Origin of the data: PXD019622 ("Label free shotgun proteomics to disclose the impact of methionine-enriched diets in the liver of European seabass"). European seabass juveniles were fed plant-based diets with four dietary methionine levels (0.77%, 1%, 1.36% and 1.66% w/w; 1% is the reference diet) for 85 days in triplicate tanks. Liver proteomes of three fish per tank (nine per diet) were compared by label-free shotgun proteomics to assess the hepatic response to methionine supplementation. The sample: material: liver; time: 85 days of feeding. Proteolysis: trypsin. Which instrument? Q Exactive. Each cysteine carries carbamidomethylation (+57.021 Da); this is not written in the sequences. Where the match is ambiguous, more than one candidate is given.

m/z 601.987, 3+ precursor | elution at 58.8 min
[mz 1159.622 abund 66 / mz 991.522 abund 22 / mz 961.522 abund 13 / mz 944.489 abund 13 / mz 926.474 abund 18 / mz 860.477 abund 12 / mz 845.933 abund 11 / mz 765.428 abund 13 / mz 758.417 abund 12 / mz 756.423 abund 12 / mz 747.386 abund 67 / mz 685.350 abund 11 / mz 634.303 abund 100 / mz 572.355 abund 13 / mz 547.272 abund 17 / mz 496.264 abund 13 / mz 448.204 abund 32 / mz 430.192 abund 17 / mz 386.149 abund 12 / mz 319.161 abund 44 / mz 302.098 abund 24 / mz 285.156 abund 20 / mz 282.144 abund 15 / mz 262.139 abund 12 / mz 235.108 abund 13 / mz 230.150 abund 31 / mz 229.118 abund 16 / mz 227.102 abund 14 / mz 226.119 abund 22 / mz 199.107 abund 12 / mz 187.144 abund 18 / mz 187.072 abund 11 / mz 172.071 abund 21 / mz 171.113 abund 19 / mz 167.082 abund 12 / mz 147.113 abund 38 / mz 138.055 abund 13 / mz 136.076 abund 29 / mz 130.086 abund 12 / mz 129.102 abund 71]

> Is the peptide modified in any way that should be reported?
Negative.

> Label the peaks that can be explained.
y6 634.303
y1-H2O 129.102
y7 747.386
y11 1159.622
y3 319.161
y1 147.113
y4 448.204
internal TK 230.150
internal EGD 302.098
internal GN 172.071
b3 285.156
b2 171.113
b9-H2O 926.474
y5 547.272
y4-H2O 430.192
internal VE 229.118
b9 944.489
y9 961.522
y2 262.139
y8 860.477
y1-NH3 130.086
internal PT 199.107
y16^2+ 845.933
internal EG 187.072

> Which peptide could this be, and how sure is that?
{"IGNMTKPTTIISVEGDK": "99%"}